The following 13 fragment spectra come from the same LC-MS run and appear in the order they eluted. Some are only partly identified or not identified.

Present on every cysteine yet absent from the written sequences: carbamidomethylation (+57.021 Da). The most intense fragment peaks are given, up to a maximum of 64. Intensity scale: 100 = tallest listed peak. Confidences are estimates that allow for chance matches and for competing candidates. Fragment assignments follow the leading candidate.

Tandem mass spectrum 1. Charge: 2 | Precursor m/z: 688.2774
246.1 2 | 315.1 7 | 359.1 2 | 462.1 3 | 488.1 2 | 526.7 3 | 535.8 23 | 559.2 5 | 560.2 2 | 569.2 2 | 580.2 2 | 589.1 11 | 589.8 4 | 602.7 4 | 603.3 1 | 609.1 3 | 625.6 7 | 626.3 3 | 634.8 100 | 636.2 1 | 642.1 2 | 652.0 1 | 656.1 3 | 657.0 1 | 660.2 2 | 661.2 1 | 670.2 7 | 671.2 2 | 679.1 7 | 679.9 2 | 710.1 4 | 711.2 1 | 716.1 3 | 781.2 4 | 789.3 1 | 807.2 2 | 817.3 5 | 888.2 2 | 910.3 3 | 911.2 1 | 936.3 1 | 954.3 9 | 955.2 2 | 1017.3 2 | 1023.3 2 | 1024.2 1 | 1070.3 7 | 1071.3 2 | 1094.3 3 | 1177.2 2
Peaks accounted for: y9++ (589.1); prec-H2O++ (679.1); y6 (817.3); b5 (559.2); y5 (716.1); y7 (888.2); b7 (807.2); b6 (660.2); y8 (1017.3); b3 (359.1); b5 isotope (560.2); b4 (488.1); b6-H2O (642.1); b6 isotope (661.2)
Likeliest peptide: VVCEATM(+15.99)M(+31.99)CAR
Est. probability: 0.90
Elemental formula: C51H90N16O20S4; Bond coverage: 6 of 10; Measured neutral mass: 1374.540 Da

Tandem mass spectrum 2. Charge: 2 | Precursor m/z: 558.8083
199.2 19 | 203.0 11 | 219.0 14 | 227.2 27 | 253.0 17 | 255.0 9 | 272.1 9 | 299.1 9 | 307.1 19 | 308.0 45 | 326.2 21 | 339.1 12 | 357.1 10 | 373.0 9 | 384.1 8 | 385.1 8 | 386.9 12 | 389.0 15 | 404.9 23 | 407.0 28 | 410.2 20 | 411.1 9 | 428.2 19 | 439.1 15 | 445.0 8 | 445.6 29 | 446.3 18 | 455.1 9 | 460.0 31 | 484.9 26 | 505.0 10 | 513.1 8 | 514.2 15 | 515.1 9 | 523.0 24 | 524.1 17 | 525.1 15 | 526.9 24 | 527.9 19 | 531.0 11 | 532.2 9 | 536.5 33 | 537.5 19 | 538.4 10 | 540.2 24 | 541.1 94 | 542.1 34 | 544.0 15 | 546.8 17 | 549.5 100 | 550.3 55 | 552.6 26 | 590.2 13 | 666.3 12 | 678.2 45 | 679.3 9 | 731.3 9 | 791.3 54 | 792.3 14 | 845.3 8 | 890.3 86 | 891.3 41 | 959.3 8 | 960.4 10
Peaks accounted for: prec-H2O++ (549.5); y7 (890.3); y6 (791.3); y5 (678.2); y7 isotope (891.3); y7++ (445.6); b2 (227.2); b3 (326.2); a2 (199.2); y6 isotope (792.3); y2 (272.1); y5 isotope (679.3); y2-NH3 (255.0); b6 (731.3); b7 (845.3)
Likeliest peptide: LIVIEM(+31.99)NPR
Est. probability: 0.90
Elemental formula: C48H85N13O15S; Bond coverage: 5 of 8; Measured neutral mass: 1115.602 Da

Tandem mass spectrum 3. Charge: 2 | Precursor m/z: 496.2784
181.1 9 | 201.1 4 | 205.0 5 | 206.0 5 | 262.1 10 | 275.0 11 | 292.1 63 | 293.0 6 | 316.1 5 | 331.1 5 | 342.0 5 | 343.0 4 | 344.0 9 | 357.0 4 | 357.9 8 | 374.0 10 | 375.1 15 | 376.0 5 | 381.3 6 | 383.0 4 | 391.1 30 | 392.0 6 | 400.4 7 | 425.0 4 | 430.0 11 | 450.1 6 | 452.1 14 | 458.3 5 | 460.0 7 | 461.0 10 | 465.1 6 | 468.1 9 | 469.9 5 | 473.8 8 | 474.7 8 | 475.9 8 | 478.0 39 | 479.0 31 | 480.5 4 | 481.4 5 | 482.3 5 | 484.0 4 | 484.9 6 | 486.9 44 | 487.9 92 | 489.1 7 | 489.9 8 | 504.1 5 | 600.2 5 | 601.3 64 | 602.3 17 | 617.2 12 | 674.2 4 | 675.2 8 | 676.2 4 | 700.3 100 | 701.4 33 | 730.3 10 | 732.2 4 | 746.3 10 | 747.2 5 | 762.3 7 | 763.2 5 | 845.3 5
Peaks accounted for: y6 (700.3); y5 (601.3); b2 (292.1); prec-H2O++ (486.9); y6 isotope (701.4); b3 (391.1); y5 isotope (602.3); y3 (375.1); b5 (617.2); b2-NH3 (275.0); y2 (262.1); b3-NH3 (374.0); b6 (730.3); b3 isotope (392.0); y3 isotope (376.0); b4 (504.1); b7 (845.3); b5-NH3 (600.2)
Likeliest peptide: M(+31.99)QVILLDK
Est. probability: 0.85
Elemental formula: C43H78N10O14S; Bond coverage: 6 of 7; Measured neutral mass: 990.542 Da

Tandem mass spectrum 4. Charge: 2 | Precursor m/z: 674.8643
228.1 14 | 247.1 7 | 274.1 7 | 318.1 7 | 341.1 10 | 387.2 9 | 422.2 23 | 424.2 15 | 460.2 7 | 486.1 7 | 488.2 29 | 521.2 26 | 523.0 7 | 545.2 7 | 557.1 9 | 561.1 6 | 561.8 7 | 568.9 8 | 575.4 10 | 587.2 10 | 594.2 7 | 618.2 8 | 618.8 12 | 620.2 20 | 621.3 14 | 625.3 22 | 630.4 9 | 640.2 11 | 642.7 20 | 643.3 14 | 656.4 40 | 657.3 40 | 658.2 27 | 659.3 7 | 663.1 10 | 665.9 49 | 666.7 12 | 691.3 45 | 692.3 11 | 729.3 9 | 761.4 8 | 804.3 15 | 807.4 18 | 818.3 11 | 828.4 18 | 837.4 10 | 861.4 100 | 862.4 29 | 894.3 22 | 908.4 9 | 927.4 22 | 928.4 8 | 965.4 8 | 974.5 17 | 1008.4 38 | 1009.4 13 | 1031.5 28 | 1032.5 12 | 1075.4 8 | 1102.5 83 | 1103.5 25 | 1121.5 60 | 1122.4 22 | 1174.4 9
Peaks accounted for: y10 (1121.5); prec-H2O++ (665.9); y9 (1008.4); y11++ (625.3); y8 (894.3); y10 isotope (1122.4); y7 (807.4); b2 (228.1); y9 isotope (1009.4); b3 (341.1); y5 (587.2); b11 (1174.4); y3 (387.2); b10 (1075.4); y2 (274.1); y10++ (561.1)
Likeliest peptide: VQLNSGM(+31.99)SLIVR
Est. probability: 0.90
Elemental formula: C56H101N17O19S; Bond coverage: 9 of 11; Measured neutral mass: 1347.714 Da

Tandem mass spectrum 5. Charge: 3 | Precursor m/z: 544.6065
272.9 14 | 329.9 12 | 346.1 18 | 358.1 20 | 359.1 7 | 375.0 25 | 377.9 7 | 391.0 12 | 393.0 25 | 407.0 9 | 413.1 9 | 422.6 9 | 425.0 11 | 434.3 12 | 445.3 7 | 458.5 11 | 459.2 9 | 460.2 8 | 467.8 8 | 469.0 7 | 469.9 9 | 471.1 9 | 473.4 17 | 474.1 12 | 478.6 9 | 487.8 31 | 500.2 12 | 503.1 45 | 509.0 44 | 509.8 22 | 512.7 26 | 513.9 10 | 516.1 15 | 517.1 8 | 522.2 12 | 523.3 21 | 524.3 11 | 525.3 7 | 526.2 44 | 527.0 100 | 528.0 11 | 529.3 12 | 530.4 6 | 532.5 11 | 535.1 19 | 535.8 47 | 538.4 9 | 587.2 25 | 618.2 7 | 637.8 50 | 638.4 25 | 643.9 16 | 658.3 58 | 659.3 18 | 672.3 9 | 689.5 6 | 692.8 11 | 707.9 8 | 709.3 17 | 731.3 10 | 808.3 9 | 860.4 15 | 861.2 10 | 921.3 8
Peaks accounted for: y7 (658.3); y12++ (637.8); b9++ (487.8); y6 (587.2); b10++ (523.3); b4 (358.1); y7 isotope (659.3); y4 (346.1); b12++ (643.9); b13++ (672.3); y5 (459.2); b14++ (707.9)
Likeliest peptide: GSVNP(+15.99)ECTLAQLGAAK
Est. probability: 0.85
Elemental formula: C67H114N20O25S; Bond coverage: 7 of 15; Measured neutral mass: 1630.798 Da

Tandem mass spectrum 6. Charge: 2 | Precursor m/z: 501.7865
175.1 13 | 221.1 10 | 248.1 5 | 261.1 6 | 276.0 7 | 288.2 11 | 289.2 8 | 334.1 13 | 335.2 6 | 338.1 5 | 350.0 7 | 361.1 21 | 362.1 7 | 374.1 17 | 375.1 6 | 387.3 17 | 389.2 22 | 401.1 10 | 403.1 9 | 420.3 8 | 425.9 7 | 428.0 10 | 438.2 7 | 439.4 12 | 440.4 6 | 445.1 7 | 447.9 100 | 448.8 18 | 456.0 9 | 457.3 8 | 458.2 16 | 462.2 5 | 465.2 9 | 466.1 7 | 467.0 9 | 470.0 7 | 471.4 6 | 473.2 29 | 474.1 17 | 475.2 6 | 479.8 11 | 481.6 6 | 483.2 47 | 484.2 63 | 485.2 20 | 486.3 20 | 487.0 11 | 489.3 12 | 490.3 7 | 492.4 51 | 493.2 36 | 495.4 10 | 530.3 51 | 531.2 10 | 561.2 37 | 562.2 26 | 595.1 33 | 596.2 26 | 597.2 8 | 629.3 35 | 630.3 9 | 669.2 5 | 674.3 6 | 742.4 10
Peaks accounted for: prec-H2O++ (492.4); y4 (530.3); y5 (629.3); b4 (473.2); b3 (374.1); y1 (175.1); y2 (288.2); y6 (742.4); y4 isotope (531.2); y3 (401.1); y5 isotope (630.3); y7++ (420.3); b2 (261.1); b3 isotope (375.1)
Likeliest peptide: M(+31.99)PLVEIIR
Est. probability: 0.90
Elemental formula: C44H79N11O13S; Bond coverage: 7 of 7; Measured neutral mass: 1001.558 Da

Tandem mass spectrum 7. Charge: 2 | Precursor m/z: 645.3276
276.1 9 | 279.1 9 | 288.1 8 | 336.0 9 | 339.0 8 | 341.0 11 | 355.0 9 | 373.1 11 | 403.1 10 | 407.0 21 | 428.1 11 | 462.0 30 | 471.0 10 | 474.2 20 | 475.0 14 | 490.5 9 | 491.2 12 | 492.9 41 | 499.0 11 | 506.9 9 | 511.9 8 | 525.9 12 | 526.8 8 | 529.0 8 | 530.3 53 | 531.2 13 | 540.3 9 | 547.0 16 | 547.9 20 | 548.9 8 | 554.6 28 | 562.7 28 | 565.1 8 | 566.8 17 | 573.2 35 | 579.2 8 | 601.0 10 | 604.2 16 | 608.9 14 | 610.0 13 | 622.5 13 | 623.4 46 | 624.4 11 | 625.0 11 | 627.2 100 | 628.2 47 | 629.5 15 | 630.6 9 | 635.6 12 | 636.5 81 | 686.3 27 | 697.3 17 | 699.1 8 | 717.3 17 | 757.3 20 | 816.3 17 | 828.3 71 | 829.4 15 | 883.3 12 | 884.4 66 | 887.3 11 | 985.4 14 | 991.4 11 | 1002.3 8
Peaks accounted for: none made
Likeliest peptide: no peptide assigned
Measured neutral mass: 1288.641 Da

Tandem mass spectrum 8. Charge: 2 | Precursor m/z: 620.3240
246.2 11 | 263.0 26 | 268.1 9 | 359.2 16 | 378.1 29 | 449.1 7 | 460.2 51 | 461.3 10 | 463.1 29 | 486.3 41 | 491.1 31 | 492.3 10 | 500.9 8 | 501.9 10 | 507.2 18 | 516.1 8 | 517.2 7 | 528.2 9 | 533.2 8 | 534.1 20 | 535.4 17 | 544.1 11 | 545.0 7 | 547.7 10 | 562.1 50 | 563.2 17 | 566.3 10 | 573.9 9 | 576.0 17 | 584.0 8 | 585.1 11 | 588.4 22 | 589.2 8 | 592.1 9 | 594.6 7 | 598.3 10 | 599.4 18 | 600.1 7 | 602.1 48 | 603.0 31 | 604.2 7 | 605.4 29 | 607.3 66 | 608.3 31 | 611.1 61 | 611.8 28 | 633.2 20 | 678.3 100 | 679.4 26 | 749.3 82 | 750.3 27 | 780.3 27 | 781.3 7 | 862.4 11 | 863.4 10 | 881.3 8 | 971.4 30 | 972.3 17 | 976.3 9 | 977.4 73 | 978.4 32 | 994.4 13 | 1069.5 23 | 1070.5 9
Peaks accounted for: y6 (678.3); y7 (749.3); y9 (977.4); y5 (607.3); prec-H2O++ (611.1); y4 (460.2); b5 (562.1); y9 isotope (978.4); b4 (491.1); y5 isotope (608.3); a4 (463.1); b3 (378.1); y7 isotope (750.3); b7 (780.3); y6 isotope (679.4); b2 (263.0); b6 (633.2); b5 isotope (563.2); y3 (359.2); b9 (994.4); y8 (862.4); y2 (246.2); b5-H2O (544.1); y4 isotope (461.3); b4 isotope (492.3); b9-H2O (976.3); b8 (881.3); b7 isotope (781.3)
Likeliest peptide: VM(+31.99)DLAAFTLAR
Est. probability: 0.90
Elemental formula: C54H90N14O17S; Bond coverage: 8 of 10; Measured neutral mass: 1238.633 Da

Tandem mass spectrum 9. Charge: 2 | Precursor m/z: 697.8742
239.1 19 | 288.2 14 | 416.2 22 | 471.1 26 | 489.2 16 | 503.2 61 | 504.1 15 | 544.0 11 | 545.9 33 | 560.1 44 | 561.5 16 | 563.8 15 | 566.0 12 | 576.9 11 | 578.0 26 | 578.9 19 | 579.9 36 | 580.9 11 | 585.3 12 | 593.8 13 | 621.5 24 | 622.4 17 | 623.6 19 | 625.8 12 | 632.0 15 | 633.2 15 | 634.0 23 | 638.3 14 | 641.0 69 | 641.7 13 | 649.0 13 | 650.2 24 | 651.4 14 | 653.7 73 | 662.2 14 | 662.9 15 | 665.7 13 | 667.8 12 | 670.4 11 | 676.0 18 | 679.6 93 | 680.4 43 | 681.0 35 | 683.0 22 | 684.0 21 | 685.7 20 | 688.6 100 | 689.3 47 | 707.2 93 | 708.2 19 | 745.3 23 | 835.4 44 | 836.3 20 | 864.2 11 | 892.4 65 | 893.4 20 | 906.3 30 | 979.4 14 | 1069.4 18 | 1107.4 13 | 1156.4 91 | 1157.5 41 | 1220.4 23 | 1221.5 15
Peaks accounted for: prec-H2O++ (688.6); y6 (707.2); y10 (1156.4); b8 (892.4); y4 (503.2); y7 (835.4); b5 (560.1); y10 isotope (1157.5); y8 (906.3); b4-H2O (471.1); y5 (650.2); b7 (745.3); b11 (1220.4); y3 (416.2); y7 isotope (836.3); b8 isotope (893.4); b2 (239.1); y6 isotope (708.2); y9 (1069.4); b4 (489.2); y5-NH3 (633.2); y4 isotope (504.1); b11 isotope (1221.5); b9 (979.4); y2 (288.2); b10 (1107.4)
Likeliest peptide: (+26.02)-IVSYAQGFSQLR
Est. probability: 0.90
Bond coverage: 10 of 11; Measured neutral mass: 1393.734 Da

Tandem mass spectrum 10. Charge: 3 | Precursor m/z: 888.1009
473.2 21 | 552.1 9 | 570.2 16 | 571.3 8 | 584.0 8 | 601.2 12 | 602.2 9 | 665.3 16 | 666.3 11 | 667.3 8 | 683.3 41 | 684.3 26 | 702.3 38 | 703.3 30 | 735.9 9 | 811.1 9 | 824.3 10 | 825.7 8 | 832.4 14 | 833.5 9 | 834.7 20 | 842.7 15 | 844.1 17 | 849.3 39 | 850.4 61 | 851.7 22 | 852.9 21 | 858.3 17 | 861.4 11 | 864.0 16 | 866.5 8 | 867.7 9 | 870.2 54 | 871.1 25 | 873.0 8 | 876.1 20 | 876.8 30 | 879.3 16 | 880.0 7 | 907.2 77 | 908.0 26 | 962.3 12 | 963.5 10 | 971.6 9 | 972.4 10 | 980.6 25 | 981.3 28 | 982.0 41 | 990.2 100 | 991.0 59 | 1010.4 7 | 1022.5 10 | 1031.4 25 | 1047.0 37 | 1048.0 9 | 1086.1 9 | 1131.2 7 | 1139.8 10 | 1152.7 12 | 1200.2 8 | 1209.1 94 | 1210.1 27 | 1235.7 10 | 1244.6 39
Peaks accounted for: y17++ (990.2); b22++ (1209.1); b17++ (907.2); b7 (683.3); b23++ (1244.6); y7 (849.3); y6 (702.3); y18++ (1047.0); b18++ or y17-H2O++ (981.3); b19++ (1031.4); y4 (473.2); b6 (570.2); b7-H2O (665.3); y7-NH3 (832.4); b21++ (1152.7); y8 (962.3); y5 (601.2); b19-H2O++ (1022.5); b23-H2O++ (1235.7); y7-NH3 isotope (833.5); b10 (1010.4)
Likeliest peptide: LTGGLQLPN(+0.98)DETGDCQLFTQNLAR
Est. probability: 0.70
Measured neutral mass: 2661.281 Da

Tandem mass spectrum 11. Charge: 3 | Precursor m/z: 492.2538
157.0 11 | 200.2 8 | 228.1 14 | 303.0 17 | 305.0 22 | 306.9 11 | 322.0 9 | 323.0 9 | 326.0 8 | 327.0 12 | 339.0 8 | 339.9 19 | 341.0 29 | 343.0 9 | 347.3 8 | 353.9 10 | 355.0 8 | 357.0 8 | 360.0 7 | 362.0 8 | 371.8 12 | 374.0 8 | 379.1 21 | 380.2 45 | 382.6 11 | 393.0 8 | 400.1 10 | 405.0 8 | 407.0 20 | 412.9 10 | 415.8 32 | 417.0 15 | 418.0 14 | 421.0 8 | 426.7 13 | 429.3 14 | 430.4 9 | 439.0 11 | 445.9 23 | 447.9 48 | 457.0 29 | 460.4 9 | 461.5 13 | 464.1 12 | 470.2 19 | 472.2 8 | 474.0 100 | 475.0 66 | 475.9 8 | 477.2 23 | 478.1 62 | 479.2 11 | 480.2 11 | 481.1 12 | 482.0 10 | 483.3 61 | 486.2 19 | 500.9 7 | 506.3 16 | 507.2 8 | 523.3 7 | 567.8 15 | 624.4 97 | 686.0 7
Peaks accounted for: y11++ (624.4); b3 (341.0); b4 (470.2); y10++ (567.8); b2 (228.1); y6++ or b8-H2O++ (382.6); y1-H2O (157.0); y2 (322.0); b10++ (500.9)
Likeliest peptide: NLIEGIAAAM(+15.99)H(+15.99)FR
Est. probability: 0.70
Measured neutral mass: 1473.740 Da

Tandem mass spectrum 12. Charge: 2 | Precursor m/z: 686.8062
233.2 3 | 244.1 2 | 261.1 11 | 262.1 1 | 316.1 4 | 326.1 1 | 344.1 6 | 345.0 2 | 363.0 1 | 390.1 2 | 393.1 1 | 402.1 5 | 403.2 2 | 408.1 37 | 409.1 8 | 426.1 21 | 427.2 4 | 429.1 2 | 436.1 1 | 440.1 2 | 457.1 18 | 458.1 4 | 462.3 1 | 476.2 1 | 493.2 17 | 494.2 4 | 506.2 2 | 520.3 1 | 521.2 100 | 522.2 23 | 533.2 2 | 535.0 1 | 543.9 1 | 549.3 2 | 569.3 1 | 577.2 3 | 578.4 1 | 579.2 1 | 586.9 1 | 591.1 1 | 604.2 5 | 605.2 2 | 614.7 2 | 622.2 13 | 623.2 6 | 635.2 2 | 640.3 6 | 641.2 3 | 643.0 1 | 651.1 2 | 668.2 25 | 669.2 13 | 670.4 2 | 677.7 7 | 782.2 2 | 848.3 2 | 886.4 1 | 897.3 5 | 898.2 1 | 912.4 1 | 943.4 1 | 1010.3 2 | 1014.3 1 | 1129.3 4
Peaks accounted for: prec-H2O++ (677.7); y7 (897.3); b9 (1129.3); y8 (1010.3); y2 (244.1); y7 isotope (898.2)
Likeliest peptide: GSW(+31.99)LDFEFDPK
Est. probability: 0.40
Measured neutral mass: 1371.598 Da

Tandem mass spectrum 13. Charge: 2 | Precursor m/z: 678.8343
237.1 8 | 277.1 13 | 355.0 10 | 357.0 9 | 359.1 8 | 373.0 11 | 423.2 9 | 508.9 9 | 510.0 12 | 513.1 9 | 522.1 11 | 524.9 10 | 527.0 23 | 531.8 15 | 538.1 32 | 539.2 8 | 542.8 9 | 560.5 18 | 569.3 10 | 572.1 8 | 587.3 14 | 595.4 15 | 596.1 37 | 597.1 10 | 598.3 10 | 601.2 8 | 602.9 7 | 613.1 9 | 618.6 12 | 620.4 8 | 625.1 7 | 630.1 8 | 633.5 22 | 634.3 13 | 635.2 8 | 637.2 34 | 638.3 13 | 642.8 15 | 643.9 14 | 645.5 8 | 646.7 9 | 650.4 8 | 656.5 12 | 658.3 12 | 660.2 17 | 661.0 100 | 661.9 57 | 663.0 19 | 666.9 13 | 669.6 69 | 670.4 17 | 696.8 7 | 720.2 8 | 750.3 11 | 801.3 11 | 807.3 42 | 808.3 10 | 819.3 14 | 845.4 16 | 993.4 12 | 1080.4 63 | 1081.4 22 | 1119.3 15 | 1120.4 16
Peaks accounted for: prec-H2O++ (669.6); y9 (1080.4); y7 (807.3); y5 (637.2); y4 (538.1); y9 isotope (1081.4); b7 (819.3); b2 (277.1); y5 isotope (638.3); y8 (993.4); y6 (750.3); a4 (522.1); b7-H2O (801.3); y7 isotope (808.3); y3 (423.2); y4 isotope (539.2); b6 (720.2)
Likeliest peptide: LM(+31.99)SWGLVDTFR
Est. probability: 0.90
Elemental formula: C61H93N15O18S; Bond coverage: 7 of 10; Measured neutral mass: 1355.654 Da

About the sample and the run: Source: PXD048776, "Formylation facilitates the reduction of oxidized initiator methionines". The specimen is from Escherichia coli. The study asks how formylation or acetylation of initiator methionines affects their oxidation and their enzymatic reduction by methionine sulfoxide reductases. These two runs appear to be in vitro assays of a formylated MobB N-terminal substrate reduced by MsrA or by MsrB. Sample conditions: method: C18 nanoLC, Orbitrap Fusion Lumos, positive mode, DDA CID. Proteins were subjected to digestion with trypsin. Ions fragmented via CID. Fragment m/z values are accurate only to about 0.5.